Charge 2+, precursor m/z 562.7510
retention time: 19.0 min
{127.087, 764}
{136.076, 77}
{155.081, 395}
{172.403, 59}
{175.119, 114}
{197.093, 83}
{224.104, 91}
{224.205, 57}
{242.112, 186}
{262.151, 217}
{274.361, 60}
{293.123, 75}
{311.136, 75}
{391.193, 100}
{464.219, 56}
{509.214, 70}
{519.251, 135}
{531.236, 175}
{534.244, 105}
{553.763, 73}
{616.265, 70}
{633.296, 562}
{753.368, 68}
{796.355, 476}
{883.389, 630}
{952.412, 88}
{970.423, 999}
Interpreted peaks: {"a(2)": 127.087, "imm Y": 136.076, "b(2)": 155.081, "y(1)": 175.119, "b(3)-H2O": 224.104, "b(3)": 242.112, "y(2)": 262.151, "b(4)-H2O": 311.136, "y(3)": 391.193, "y(4)": 519.251, "y(9)(2+)": 534.244, "y(5)-NH3": 616.265, "y(5)": 633.296, "y(6)": 796.355, "y(7)": 883.389, "y(8)-H2O": 952.412, "y(8)": 970.423}
Proposed peptides:
- GPSSYNQESR: high, 99%
Chemical formula: C45H69N15O19; Monoisotopic mass: 1123.4894 Da; Precursor error: -1.7 ppm; Explained intensity: 87%; Bonds covered: 9 of 9; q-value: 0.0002; Protein: Uncharacterized protein (RvY_14411-1, A0A1D1VR86); Neutral mass: 1123.487 Da

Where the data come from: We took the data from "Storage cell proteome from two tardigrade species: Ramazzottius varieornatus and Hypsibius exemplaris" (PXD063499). Organisms in this study: Ramazzottius varieornatus and Hypsibius exemplaris. Experimental condition: material: storage cells; treatment: starved 48 h. The proteins underwent trypsin digestion. Peptides were fragmented with HCD and the spectra were recorded on Orbitrap Exploris 480.